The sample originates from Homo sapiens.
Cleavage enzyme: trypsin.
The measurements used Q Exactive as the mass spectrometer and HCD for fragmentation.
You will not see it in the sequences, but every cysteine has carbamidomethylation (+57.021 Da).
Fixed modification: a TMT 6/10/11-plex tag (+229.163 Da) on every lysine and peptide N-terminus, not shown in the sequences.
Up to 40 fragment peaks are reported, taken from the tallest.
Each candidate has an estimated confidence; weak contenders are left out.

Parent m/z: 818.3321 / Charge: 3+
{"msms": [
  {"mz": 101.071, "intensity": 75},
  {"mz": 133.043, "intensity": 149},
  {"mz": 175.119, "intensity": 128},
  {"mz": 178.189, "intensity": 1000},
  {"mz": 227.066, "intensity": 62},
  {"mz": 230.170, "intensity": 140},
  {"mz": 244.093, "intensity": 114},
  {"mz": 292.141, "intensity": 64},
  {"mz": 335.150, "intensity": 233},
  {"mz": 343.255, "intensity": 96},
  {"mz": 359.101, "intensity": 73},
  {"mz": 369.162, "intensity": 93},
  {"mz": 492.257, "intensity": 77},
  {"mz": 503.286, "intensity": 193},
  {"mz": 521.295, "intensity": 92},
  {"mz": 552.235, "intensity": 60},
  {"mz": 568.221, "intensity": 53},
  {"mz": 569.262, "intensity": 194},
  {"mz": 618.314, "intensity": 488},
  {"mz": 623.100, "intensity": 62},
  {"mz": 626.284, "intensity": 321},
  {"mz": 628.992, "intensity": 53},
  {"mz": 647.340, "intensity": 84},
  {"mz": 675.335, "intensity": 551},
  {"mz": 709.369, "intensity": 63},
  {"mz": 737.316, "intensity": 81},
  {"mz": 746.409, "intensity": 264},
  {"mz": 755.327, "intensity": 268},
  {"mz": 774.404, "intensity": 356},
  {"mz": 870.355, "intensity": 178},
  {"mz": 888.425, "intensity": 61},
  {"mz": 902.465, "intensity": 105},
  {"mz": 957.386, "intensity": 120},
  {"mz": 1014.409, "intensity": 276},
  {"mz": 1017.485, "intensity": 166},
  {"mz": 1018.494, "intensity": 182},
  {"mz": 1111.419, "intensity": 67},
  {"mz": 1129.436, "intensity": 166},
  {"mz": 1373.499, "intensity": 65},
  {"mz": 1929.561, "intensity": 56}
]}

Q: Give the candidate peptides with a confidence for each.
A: LCN(deam)GVQDCM(ox)DGSDEGPHCR [high]

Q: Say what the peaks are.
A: 175.119 is y1, 335.150 is y2, 569.262 is y4, 626.284 is y5, 755.327 is y6, 870.355 is y7, 957.386 is y8, 1014.409 is y9, 1129.436 is y10, 343.255 is b1, 503.286 is b2, 618.314 is b3, 675.335 is b4, 774.404 is b5, 902.465 is b6, 1017.485 is b7, 552.235 is y4-NH3, 737.316 is y6-H2O, 369.162 is y6-H2O 2+, 1111.419 is y10-H2O, 647.340 is a4, 746.409 is a5, 244.093 is internal QD, 292.141 is internal GPH, 101.071 is immonium Q, 133.043 is immonium C(cam), 230.170 is cleaved tag, 1018.494 is b7 M+1